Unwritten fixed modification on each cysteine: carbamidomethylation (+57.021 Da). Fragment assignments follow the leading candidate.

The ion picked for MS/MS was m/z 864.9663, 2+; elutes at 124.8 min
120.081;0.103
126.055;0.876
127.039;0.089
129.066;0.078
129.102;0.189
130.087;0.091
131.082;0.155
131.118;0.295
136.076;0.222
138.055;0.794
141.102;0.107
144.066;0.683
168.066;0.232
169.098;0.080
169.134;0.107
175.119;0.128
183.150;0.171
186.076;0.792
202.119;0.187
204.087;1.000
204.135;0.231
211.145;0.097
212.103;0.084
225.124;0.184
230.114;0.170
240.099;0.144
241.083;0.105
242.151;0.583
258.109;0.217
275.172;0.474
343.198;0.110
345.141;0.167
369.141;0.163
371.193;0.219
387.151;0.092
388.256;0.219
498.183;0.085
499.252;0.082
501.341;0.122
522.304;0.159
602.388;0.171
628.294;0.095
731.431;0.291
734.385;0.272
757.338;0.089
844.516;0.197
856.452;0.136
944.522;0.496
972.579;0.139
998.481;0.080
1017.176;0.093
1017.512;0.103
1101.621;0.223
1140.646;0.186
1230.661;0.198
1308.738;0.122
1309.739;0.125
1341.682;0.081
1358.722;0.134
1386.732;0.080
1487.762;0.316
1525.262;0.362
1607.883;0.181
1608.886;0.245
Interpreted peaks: no assignments
Top candidate: unidentified
Neutral mass: 1727.918 Da

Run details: Derived from Bombyx mori. The study characterises the N-glycome and N-glycoproteome of the silkworm Bombyx mori larvae and pupae, including virus-susceptible and virus-resistant strains, and finds glucuronylated and phosphorylcholine-modified glycans. The deposited run is a HILIC-enriched tryptic glycopeptide sample used to identify which proteins carry these glycans. The sample was digested using trypsin. Acquired on Q Exactive HF with HCD.